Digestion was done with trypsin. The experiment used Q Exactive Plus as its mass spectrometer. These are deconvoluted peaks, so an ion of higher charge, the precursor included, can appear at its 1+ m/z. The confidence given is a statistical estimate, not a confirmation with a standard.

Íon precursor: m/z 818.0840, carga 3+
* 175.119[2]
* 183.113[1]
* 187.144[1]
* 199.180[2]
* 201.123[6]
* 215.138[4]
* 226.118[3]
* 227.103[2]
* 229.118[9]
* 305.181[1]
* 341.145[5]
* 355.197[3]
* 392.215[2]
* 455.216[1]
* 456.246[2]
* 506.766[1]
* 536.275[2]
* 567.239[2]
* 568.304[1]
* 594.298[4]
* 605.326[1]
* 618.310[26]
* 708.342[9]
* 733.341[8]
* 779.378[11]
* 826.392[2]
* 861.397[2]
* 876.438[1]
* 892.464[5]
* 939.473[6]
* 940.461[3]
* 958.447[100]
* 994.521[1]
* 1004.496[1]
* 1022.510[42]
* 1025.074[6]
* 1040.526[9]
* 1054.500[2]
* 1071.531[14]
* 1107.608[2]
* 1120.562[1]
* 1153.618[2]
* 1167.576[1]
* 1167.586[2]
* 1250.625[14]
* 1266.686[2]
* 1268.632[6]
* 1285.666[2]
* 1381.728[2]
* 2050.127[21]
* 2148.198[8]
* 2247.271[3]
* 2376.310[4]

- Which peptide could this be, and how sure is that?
  LDPEKMGPWLTIIPQDPESSAK (0.99)

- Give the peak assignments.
  305.181: y3 | 392.215: y4 | 618.310: y6 | 733.341: y7 | 861.397: y8 | 958.447: y9 | 1071.531: y10 | 536.275: y10(2+) | 1285.666: y12 | 229.118: b2 | 455.216: b4 | 1054.500: b9 | 1167.586: b10 | 1268.632: b11 | 1381.728: b12 | 1250.625: b11-H2O | 1022.510: b18-NH3(2+) | 201.123: a2 | 187.144: internal LT-CO | 215.138: internal LT | 226.118: internal PQ | 227.103: internal PE | 341.145: internal PQD | 355.197: internal PEK | 567.239: internal PQDPE

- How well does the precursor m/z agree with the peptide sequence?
  Error -2.2 ppm vs. calculated m/z 818.0858.

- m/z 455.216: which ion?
  m/z 455.216 represents b4, namely the first 4 residues (LDPE), charge 1+.

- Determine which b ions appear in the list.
  b2, b4, b9, b10, b11 and b12.